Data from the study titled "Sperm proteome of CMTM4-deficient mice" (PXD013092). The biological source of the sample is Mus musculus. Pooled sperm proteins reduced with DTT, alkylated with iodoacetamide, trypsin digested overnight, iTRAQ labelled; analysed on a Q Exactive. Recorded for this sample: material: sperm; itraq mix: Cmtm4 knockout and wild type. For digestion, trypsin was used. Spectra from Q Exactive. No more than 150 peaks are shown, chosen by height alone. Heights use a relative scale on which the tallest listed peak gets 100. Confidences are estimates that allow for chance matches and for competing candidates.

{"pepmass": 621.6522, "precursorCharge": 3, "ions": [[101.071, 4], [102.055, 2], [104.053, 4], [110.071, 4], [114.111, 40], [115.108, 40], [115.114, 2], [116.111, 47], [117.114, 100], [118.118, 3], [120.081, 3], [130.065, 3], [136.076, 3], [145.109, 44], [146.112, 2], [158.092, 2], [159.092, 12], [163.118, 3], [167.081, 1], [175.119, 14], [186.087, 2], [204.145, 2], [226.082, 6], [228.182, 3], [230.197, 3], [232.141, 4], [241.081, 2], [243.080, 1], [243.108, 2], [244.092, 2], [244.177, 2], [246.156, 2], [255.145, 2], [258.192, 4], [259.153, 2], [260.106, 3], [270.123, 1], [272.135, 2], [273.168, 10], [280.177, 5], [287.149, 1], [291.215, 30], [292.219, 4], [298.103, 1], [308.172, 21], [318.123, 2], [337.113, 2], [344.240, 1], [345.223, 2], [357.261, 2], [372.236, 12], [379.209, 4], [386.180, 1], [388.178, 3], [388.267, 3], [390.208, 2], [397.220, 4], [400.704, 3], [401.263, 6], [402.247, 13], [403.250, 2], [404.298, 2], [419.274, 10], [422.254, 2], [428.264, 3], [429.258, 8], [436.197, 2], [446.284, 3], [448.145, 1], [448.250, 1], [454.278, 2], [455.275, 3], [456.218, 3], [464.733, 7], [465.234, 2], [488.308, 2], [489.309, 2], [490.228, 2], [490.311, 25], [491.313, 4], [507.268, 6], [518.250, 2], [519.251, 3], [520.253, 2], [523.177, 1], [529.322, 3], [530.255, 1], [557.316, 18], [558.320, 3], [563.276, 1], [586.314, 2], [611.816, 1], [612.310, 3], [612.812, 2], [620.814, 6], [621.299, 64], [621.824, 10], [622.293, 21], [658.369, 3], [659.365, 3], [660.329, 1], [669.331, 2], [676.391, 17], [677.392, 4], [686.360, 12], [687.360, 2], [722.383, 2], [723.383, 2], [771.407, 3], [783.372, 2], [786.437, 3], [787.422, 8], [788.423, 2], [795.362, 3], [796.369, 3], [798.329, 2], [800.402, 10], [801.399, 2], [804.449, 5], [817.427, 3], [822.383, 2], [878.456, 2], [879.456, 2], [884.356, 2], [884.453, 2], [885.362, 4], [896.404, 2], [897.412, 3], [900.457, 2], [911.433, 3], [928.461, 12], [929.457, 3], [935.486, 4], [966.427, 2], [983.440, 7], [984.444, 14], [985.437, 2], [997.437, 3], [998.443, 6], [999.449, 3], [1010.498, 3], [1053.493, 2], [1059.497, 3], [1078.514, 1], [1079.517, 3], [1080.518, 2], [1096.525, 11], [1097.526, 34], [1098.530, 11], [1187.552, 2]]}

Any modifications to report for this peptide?
Yes. What should be reported: an iTRAQ 4-plex tag on the N-terminus and an iTRAQ 4-plex tag on K13.

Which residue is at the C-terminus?
The residue is lysine (K).

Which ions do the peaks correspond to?
imm Q (101.071), imm E (102.055), imm M (104.053), tag reporter (114.111), tag reporter (115.108), tag reporter (115.114), tag reporter (116.111), tag reporter (117.114), tag reporter M+1 (118.118), cleaved tag (145.109), cleaved tag M+1 (146.112), imm W (159.092), b1 (273.168), y1 (291.215), y1 M+1 (292.219), a2 (344.240), b2 (372.236), internal QWA (386.180), a3 (401.263), y2-NH3 (402.247), y2-NH3 M+1 (403.250), y2 (419.274), b3 (429.258), y3 (490.311), y3 M+1 (491.313), a4 (529.322), b4 (557.316), b4 M+1 (558.320), a5 (658.369), b5-NH3 (669.331), y4 (676.391), y4 M+1 (677.392), b5 (686.360), b5 M+1 (687.360), b6-NH3 (783.372), y5-NH3 (787.422), y5-NH3 M+1 (788.423), b6 (800.402), b6 M+1 (801.399), y5 (804.449), b7-NH3 (911.433), b7 (928.461), b7 M+1 (929.457), y6 (935.486), b8 (1059.497), b9 (1187.552)

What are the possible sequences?
* (+144.10)-QVGQENQMQWAQK(+144.10) (0.99)

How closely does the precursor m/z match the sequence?
With a calculated m/z of 621.6522, the error comes to 0.0 ppm.

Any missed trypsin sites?
Missed cleavages: none.